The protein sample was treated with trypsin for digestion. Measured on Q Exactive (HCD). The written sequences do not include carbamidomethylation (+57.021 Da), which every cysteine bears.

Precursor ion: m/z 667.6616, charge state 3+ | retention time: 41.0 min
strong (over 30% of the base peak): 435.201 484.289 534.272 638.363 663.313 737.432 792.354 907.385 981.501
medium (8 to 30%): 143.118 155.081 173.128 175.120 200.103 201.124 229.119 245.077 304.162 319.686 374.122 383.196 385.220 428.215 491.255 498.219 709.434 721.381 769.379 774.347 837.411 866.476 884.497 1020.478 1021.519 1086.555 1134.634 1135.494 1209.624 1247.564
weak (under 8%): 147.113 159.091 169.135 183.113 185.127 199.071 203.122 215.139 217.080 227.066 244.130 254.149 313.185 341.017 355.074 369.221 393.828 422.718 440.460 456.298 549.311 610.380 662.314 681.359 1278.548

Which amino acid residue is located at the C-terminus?
It is arginine (R).

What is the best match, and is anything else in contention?
LRDVPGVEDLDEEVMER (99%)

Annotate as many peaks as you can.
175.120: y1 | 304.162: y2 | 435.201: y3 | 534.272: y4 | 663.313: y5 | 792.354: y6 | 907.385: y7 | 1020.478: y8 | 1135.494: y9 | 385.220: b3 | 484.289: b4 | 638.363: b6 | 319.686: b6^2 | 737.432: b7 | 369.221: b7^2 | 866.476: b8 | 981.501: b9 | 491.255: b9^2 | 1209.624: b11 | 774.347: y6-18 | 709.434: a7 | 155.081: int. PG | 201.124: int. VE-28 | 217.080: int. ED-28 | 227.066: int. ED-18 | 229.119: int. VE | 245.077: int. ED | 254.149: int. VPG | 374.122: int. DEE | 383.196: int. PGVE | 498.219: int. PGVED